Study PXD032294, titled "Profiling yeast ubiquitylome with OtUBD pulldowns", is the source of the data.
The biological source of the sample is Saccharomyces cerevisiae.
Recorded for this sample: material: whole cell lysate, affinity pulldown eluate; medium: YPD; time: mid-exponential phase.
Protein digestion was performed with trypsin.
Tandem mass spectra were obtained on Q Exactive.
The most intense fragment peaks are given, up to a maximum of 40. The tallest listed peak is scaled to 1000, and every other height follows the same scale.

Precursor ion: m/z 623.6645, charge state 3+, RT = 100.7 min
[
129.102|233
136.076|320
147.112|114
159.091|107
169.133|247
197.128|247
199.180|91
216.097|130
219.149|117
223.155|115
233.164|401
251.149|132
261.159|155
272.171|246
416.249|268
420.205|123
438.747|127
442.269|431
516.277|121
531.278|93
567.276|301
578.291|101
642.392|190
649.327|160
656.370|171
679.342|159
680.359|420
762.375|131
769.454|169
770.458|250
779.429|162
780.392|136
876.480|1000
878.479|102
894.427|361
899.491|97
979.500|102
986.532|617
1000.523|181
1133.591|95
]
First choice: KQSTAYTNVPVIFSGEK (0.99)
Formula: C84H133N21O27; Mass error: +2.0 ppm; Bond coverage: 10 of 16; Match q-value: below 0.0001; Source protein: Altered inheritance of mitochondria protein 20 (AIM20, P40451); Organism: Saccharomyces cerevisiae; Measured neutral mass: 1867.972 Da
Fragment matches: 147.112 -> y1; 420.205 -> y4; 567.276 -> y5; 680.359 -> y6; 779.429 -> y7; 876.480 -> y8; 438.747 -> y8 2+; 516.277 -> b5; 679.342 -> b6; 780.392 -> b7; 894.427 -> b8; 129.102 -> y1-H2O; 762.375 -> b7-H2O; 136.076 -> Y immonium